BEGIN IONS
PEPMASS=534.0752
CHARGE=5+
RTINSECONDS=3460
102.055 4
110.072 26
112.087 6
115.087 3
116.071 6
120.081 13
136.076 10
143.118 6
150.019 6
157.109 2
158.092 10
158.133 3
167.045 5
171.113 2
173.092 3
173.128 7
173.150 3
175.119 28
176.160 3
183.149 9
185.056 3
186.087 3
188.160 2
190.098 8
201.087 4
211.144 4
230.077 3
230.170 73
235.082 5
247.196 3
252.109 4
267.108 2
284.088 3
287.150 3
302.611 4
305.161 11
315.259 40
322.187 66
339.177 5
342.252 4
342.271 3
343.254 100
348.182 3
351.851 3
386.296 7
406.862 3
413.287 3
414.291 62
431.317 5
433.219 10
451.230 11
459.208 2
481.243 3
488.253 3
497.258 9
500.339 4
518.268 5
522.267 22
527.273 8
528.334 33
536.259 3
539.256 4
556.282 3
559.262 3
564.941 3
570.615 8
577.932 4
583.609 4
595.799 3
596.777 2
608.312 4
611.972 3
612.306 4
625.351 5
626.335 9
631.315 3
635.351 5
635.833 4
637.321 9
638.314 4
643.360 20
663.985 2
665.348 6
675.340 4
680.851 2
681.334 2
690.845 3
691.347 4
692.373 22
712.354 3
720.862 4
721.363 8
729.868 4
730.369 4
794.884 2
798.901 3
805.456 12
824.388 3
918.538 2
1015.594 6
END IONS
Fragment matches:
102.055 imm E
110.072 imm H
112.087 imm R-NH3
120.081 imm F
136.076 imm Y
143.118 LG-CO internal
157.109 y1-H2O
158.092 y1-NH3
171.113 LG internal
173.092 AE-CO internal
175.119 y1
183.149 LP-CO internal
186.087 AN internal
201.087 AE internal
211.144 LP internal
230.077 ND internal
230.170 intact tag
252.109 NH internal
305.161 y2-NH3
315.259 a1
322.187 y2
343.254 b1
386.296 a2
414.291 b2
433.219 y3-H2O
451.230 y3
500.339 a3
522.267 y4
528.334 b3
570.615 y14+++
608.312 y15+++
625.351 b4-H2O
626.335 b4-NH3
635.351 y5
637.321 y16+++
643.360 b4
675.340 y17+++
692.373 y6
720.862 y12-H2O++
721.363 y12-H2O++ isotope
729.868 y12++
730.369 y12++ isotope
805.456 y7
918.538 y8
1015.594 y9
Top candidate: [TMT6plex]-IANDNSLNHEYLPILGLAEFR and a calcium ion in place of two protons (+37.947 Da), position not fixed by the fragments
Confidence: 90%
Protein's organism: Mus musculus
Neutral mass: 2665.340 Da

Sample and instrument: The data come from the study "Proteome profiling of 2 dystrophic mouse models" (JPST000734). This one is from Mus musculus. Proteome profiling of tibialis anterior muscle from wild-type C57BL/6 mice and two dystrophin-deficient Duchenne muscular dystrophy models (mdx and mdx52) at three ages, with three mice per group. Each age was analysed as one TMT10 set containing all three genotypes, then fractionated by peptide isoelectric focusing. The sample: strain: C57BL/6 background; material: tibialis anterior muscle; health: mixed: healthy and Duchenne muscular dystrophy models; multiplexed genotypes: wild type, mdx, mdx52 (3 mice each); fraction: IEF fraction 55. The proteins had been digested by trypsin. Instrument: Q Exactive, HCD.